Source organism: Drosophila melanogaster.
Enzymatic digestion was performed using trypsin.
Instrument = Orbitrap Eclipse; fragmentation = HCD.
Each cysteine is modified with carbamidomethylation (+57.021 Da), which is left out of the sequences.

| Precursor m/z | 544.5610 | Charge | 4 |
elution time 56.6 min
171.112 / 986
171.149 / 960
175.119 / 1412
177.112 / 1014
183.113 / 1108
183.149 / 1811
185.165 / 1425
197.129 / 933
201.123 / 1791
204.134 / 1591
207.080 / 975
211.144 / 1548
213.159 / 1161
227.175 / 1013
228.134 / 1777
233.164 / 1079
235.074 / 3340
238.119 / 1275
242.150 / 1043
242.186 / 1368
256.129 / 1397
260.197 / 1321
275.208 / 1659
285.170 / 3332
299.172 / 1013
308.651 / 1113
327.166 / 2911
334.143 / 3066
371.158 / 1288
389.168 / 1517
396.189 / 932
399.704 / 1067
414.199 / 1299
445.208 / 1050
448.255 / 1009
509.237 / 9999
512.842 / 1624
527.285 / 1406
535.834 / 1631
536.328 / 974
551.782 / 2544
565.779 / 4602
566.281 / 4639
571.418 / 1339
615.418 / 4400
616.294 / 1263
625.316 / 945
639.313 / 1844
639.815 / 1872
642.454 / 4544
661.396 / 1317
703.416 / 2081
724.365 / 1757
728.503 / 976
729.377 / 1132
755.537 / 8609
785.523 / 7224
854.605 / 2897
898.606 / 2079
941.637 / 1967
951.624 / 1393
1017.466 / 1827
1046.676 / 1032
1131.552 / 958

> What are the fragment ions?
275.208 -> y2 | 615.418 -> y6 | 728.503 -> y7 | 785.523 -> y8 | 898.606 -> y9 | 389.168 -> b3 | 616.294 -> b6 | 308.651 -> b6^2 | 729.377 -> b7 | 445.208 -> b8^2 | 1017.466 -> b10 | 509.237 -> b10^2 | 565.779 -> b11^2 | 639.313 -> b12^2 | 724.365 -> b14^2 | 371.158 -> b3-H2O | 228.134 -> int(VAG) | 242.150 -> int(AGL) | 299.172 -> int(GIAG) | 566.281 -> b11^2+i | 639.815 -> b12^2+i

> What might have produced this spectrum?
HNHVAGLCAGLFLGIAGVIKK, 99%

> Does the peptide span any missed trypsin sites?
Yes, 1: after K20.